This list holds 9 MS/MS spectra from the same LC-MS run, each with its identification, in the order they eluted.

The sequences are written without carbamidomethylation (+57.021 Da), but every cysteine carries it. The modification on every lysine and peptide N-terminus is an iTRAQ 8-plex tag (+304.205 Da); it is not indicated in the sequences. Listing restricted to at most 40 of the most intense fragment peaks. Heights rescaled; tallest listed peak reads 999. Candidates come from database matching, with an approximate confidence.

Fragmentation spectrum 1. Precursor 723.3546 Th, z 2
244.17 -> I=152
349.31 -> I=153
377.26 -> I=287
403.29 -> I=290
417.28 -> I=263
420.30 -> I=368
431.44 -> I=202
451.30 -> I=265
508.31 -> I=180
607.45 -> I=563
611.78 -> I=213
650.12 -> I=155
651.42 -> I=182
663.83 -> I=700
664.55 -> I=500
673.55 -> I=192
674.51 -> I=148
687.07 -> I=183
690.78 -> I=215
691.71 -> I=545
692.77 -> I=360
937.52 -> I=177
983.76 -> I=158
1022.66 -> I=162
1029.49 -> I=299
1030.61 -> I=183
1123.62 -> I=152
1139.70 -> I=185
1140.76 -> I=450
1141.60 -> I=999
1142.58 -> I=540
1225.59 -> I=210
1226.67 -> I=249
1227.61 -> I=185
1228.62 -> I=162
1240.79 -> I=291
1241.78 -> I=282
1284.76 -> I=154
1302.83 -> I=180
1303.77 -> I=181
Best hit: GTYQCDLER - high
Mods: only the fixed ones
Chemical formula: C53[13C]7H96N17[15N]O21S
Protein: A-kinase anchor protein 13 (Akap13, F1M3G7)
Observed mass: 1444.695 Da
Ion assignments:
ion	m/z
b6	1029.49
y3	417.28
b6 13C	1030.61

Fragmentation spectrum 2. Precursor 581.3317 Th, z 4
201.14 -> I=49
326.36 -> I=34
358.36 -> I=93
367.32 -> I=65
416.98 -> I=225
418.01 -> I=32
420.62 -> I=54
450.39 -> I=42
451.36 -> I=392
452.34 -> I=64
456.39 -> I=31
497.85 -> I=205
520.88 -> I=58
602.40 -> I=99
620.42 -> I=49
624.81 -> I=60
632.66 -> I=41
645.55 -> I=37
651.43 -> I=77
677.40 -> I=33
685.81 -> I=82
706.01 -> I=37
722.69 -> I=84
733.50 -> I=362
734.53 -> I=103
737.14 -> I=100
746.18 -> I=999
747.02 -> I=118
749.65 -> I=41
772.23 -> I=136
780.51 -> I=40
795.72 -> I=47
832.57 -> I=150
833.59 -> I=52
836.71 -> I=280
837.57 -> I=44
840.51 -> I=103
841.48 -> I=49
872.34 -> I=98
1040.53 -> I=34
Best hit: DISLVPTRQEVEAEK - very high
Mods: only the fixed ones
Chemical formula: C87[13C]14H172N26[15N]2O33
Protein: Pleckstrin homology domain containing A6 (Plekha6, A0A8I6AI30)
Observed mass: 2321.298 Da
Ion assignments:
ion	m/z
y10++	746.18
y1	451.36
b4	733.50
b12++	836.71
b5++	416.98
y10+++	497.85
b5	832.57
b11++	772.23
b4 13C	734.53
y10-H2O++	737.14
b3-H2O	602.40
b13++	872.34
b10++	722.69
y3	651.43
y1 13C	452.34
b5 13C	833.59
b3	620.42
y11++	795.72
y4	780.51
y3++	326.36

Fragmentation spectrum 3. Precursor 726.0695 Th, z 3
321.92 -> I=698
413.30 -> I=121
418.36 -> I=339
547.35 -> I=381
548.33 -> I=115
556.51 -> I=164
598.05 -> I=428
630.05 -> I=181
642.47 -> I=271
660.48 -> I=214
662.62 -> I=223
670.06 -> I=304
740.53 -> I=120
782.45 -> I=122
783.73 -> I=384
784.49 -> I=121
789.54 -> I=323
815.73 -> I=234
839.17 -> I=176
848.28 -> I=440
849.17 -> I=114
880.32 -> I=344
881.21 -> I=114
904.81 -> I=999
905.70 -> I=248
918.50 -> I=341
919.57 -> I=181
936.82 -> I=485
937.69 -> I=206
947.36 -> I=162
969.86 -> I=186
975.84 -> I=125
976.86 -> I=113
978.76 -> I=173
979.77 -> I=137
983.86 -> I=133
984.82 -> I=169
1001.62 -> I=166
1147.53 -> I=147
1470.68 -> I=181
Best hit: IELEEM[Oxidation]GPSLDLVVRR - very high
Mods: oxidation on M6
Chemical formula: C87[13C]7H162N25[15N]O30S
Observed mass: 2175.187 Da
Ion assignments:
ion	m/z
y5++	321.92
b2	547.35
y15++	880.32
b5	918.50
b1	418.36
b4	789.54
y5	642.47
y14++ or b12-H2O++	815.73
b3	660.48
y11++	630.05
b5 13C	919.57
b15++	1001.62
y10++	556.51
y3-NH3	413.30
y6-NH3	740.53
b2 13C	548.33

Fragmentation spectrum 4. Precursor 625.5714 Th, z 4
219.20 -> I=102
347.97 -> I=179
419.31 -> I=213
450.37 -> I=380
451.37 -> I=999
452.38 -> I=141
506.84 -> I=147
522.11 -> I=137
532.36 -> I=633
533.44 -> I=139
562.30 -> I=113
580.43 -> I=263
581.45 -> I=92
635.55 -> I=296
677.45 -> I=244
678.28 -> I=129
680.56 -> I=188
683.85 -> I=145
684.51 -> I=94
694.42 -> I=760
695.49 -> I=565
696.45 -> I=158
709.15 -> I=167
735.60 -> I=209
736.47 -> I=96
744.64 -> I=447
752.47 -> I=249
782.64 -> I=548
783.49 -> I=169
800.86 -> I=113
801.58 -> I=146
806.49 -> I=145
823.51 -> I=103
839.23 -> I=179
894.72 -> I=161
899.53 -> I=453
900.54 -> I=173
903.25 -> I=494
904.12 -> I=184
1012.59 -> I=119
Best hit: NLYGM[Oxidation]LQEFM[Oxidation]LENEK - very high
Mods: oxidation on M5 and oxidation on M10
Chemical formula: C96[13C]14H175N25[15N]2O34S2
Protein: Kinesin-like protein (Kif12, G3V6Y3)
Observed mass: 2498.256 Da
Ion assignments:
ion	m/z
y1	451.37
y3	694.42
b2	532.36
b10++	782.64
y12++	903.25
b5	899.53
y9++	744.64
b5++	450.37
b8++	635.55
y2	580.43
b4	752.47
b3-H2O or y3-NH3	677.45
b1	419.31
y8++	680.56
b11++	839.23
y3++	347.97
b5 13C	900.54
b9++	709.15
b12-H2O++ or y12-NH3++	894.72
b6++	506.84
y4-NH3	806.49
y1 13C	452.38
b2 13C	533.44
b6	1012.59
y10++	800.86
y4	823.51
y2 13C	581.45

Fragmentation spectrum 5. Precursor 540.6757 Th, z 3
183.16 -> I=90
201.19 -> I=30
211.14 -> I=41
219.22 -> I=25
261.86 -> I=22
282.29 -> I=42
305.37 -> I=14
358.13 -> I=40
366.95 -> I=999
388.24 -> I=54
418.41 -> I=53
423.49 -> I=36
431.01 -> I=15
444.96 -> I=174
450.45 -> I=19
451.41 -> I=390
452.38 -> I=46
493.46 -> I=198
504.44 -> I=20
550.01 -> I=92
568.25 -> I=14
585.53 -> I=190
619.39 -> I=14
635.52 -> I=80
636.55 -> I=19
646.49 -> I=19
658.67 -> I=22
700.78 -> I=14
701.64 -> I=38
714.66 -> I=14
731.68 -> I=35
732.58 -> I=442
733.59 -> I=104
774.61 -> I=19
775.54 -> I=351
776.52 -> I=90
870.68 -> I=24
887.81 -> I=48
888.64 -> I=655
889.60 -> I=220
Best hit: LLDELPIAK - very high
Mods: only the fixed ones
Chemical formula: C61[13C]14H130N16[15N]2O20
Protein: Ankyrin repeat and SOCS box protein 7 (Asb7, A6JBQ8)
Observed mass: 1619.005 Da
Ion assignments:
ion	m/z
y4++	366.95
b5	888.64
y4	732.58
y1	451.41
b4	775.54
b5 13C	889.60
b6++	493.46
b8++	585.53
b5++	444.96
y4 13C	733.59
b7++	550.01
b4 13C	776.52
y3	635.52
b4++	388.24
b1	418.41
y1 13C	452.38
y5++	423.49
b5-H2O	870.68
y2++	261.86
b3	646.49
y3 13C	636.55

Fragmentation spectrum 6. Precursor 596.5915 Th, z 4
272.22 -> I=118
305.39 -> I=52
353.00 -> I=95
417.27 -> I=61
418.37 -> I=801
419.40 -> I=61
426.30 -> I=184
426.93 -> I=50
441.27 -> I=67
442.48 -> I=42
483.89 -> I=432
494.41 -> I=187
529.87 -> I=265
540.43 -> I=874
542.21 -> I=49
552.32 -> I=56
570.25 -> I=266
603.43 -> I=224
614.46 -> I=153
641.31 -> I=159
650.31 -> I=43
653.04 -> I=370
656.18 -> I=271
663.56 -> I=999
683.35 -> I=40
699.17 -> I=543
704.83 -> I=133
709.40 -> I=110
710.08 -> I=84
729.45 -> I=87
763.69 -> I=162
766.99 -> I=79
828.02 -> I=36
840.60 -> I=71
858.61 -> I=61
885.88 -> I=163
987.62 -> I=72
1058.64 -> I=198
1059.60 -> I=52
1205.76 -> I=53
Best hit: LPVDEEAFVIDFKPR - very high
Mods: only the fixed ones
Chemical formula: C97[13C]14H175N25[15N]2O30
Protein: Peptidylglycine alpha-amidating monooxygenase (Pam, P14925)
Observed mass: 2382.337 Da
Ion assignments:
ion	m/z
y8++	663.56
y6++	540.43
b1	418.37
y9++	699.17
y5++	483.89
b9++	653.04
y14+++	656.18
b7++	529.87
b8++	603.43
b7	1058.64
b6++	494.41
y4++	426.30
y12++	885.88
y10++	763.69
b3	614.46
y2	272.22
b10++	709.40
y3++	353.00
b4	729.45
b11++	766.99
b6	987.62
b1 13C	419.40
b5	858.61
y11+++	552.32
b8	1205.76
b7 13C	1059.60
y11++	828.02

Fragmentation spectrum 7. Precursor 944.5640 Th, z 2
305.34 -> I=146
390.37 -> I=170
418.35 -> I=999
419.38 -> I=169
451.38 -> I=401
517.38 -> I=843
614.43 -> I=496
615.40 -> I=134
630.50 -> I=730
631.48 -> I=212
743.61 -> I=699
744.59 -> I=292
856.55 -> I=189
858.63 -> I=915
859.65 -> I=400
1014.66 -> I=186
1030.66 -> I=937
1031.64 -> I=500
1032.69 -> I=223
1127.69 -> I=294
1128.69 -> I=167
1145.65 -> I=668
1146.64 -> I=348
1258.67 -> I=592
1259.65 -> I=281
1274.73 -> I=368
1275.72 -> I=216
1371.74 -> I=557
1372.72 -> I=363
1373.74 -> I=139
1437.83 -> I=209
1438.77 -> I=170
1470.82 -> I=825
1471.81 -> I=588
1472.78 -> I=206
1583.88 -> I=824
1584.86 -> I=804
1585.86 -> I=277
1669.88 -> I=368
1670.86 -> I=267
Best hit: IVLLDSSLEYK - very high
Mods: only the fixed ones
Chemical formula: C73[13C]14H146N18[15N]2O25
Protein: T-complex protein 1 subunit gamma (Cct3, Q6P502)
Observed mass: 1887.113 Da
Ion assignments:
ion	m/z
b1	418.35
y6	1030.66
b5	858.63
b2	517.38
y10	1470.82
b3	630.50
b4	743.61
y7	1145.65
y8	1258.67
y10 13C	1471.81
y9	1371.74
y6 13C	1031.64
y2	614.43
y1	451.38
b5 13C	859.65
b9	1274.73
y9 13C	1372.72
y7 13C	1146.64
y7-H2O or b8-H2O	1127.69
b4 13C	744.59
y8 13C	1259.65
b7	1032.69
b9 13C	1275.72
b3 13C	631.48
b10	1437.83
y4	856.55
b7-H2O	1014.66
a1	390.37
b10 13C	1438.77
b1 13C	419.38
y2 13C	615.40

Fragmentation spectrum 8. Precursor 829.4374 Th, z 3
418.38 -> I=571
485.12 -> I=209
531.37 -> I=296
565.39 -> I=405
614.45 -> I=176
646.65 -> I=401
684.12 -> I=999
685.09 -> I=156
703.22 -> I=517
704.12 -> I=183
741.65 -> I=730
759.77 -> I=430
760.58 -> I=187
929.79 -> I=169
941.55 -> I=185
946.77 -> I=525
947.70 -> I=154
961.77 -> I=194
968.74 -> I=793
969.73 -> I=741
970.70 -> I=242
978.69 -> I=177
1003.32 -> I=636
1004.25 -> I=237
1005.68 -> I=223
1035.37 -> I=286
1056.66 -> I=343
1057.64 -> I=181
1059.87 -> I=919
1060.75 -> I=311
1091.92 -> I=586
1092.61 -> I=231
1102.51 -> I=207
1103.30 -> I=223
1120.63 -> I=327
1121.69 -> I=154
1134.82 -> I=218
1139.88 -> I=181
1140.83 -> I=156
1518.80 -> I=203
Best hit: LIM[Oxidation]LVDDFYYGRDGGK - high
Mods: oxidation on M3
Chemical formula: C99[13C]14H176N26[15N]2O32S
Protein: Pogo transposable element derived with ZNF domain (Pogz, A0ABK0LDR4)
Observed mass: 2485.290 Da
Ion assignments:
ion	m/z
y9++	684.12
y10++	741.65
b1	418.38
y3	565.39
y7	1056.66
b7	1120.63
b2	531.37
y15++	1035.37
a7	1092.61
b6	1005.68
b13++	961.77
y7 13C	1057.64
y14++	978.69
b7 13C	1121.69

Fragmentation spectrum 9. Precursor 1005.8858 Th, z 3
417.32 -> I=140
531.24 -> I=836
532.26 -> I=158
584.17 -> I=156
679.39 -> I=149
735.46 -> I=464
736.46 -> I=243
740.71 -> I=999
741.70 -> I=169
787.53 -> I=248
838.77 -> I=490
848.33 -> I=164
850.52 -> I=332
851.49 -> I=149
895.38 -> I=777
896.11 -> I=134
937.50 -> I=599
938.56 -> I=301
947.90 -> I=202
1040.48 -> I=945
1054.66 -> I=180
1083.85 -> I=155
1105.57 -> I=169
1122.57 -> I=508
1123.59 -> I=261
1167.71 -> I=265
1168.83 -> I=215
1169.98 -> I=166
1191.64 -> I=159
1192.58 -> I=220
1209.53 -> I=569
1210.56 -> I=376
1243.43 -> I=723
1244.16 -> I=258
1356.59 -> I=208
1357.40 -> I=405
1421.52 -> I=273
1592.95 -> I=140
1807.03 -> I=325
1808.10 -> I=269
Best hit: TLGPNPGLILQALTLSNASDGFNLER - high
Mods: only the fixed ones
Chemical formula: C126[13C]7H219N36[15N]O42
Protein: Endoribonuclease Dicer (Dicer1, A6JER2)
Observed mass: 3014.636 Da
Ion assignments:
ion	m/z
b12++	740.71
b18++	1040.48
y4	531.24
b15-H2O++	895.38
b22++	1243.43
y8	937.50
y11	1209.53
y10	1122.57
b14-H2O++	838.77
y6	735.46
y11 13C	1210.56
y7	850.52
b15	1807.03
y8 13C	938.56
b25++	1421.52
b15 13C	1808.10
b9	1167.71
y10 13C	1123.59
b5	787.53
y6 13C	736.46
y11-NH3	1192.58
b9 13C	1168.83
b24++	1356.59
b16++	947.90
b8	1054.66
y10-NH3	1105.57
y11-H2O	1191.64
y4 13C	532.26
b19++	1083.85
y7 13C	851.49
y3	417.32
b13	1592.95

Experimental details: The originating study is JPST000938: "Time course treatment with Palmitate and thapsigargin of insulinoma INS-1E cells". Taxonomy: Rattus rattus. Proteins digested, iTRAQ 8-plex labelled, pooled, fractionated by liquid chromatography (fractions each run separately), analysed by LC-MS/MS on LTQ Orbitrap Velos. The sample: material: INS-1E insulinoma cells; strain: INS-1E. Protease used: trypsin. The spectra come from LTQ Orbitrap Velos, and fragmentation was by CID. The fragment scans are low resolution (about ±0.5 m/z).